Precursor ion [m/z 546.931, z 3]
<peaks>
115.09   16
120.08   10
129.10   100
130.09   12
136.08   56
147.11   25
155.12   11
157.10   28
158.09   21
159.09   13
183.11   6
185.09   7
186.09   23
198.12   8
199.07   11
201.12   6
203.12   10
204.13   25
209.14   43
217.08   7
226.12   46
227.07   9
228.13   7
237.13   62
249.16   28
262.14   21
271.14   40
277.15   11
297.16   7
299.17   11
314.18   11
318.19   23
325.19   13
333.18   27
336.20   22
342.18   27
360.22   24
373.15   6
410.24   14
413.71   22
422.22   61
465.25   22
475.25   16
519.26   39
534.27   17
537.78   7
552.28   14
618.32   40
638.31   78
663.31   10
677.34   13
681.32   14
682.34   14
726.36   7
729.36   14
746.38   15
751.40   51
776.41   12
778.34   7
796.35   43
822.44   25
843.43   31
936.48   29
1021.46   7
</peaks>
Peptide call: HVVESEDPQVWADK, probability 0.99
Modifications: none
Molecular formula: C72H107N19O25
Bond coverage: 12 of 13
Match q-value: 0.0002
What each peak is: 147.11 y1, 262.14 y2, 333.18 y3, 519.26 y4, 618.32 y5, 746.38 y6, 843.43 y7, 422.22 y7++, 237.13 b2, 336.20 b3, 465.25 b4, 552.28 b5, 681.32 b6, 796.35 b7, 1021.46 b9, 129.10 y1-H2O, 130.09 y1-NH3, 729.36 y6-NH3, 413.71 y7-NH3++, 318.19 b3-H2O, 534.27 b5-H2O, 663.31 b6-H2O, 778.34 b7-H2O, 209.14 a2, 198.12 int. PQ-CO, 199.07 int. ES-H2O, 217.08 int. ES, 226.12 int. PQ, 228.13 int. QV, 325.19 int. PQV, 373.15 int. WAD, 159.09 Imm-W

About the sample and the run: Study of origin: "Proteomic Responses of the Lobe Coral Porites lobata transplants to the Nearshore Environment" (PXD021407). Source organism: Porites lobata. Sample conditions: material: coral fragment; extract: host S9 post-mitochondrial protein fraction, tryptic digest. Digestion was done with trypsin. These are HCD spectra acquired on Q Exactive.